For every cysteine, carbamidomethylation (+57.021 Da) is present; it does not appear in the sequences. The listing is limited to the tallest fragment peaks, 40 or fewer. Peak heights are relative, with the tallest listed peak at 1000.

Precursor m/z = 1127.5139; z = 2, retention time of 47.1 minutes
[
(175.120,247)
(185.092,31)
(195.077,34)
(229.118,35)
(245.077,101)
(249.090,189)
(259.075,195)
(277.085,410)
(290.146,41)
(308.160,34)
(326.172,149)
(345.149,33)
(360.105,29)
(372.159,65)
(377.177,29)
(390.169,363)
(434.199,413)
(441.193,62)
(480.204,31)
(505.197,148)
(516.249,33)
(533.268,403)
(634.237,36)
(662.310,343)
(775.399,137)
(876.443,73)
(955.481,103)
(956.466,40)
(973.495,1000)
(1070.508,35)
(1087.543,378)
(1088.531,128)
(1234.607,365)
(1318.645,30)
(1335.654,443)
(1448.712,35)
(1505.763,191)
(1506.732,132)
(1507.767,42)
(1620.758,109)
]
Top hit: M[Oxidation]ELDEDGLTFNPTLEVGSDR (99%)
Mods: oxidation on M1 | Molecular formula: C94H148N24O38S | Monoisotopic mass: 2253.0107 Da | Bonds covered: 17 of 19 | Species: Homo sapiens | Stretches of unproven order: M1-E2, G7-L8
Ions assigned: 175.120 is y(1), 290.146 is y(2), 377.177 is y(3), 434.199 is y(4), 533.268 is y(5), 662.310 is y(6), 775.399 is y(7), 876.443 is y(8), 973.495 is y(9), 1087.543 is y(10), 1234.607 is y(11), 1335.654 is y(12), 1505.763 is y(14), 277.085 is b(2), 390.169 is b(3), 505.197 is b(4), 634.237 is b(5), 955.481 is y(9)-H2O, 956.466 is y(9)-NH3, 1070.508 is y(10)-NH3, 259.075 is b(2)-H2O, 326.172 is b(3)-CH4SO, 372.159 is b(3)-H2O, 249.090 is a(2), 229.118 is LD internal, 245.077 is DE internal, 360.105 is DED internal

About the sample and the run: The sample was obtained from Homo sapiens. Conditions of this sample: material: ejaculated spermatozoa. Proteins were proteolysed with trypsin. Method used for fragmentation: HCD.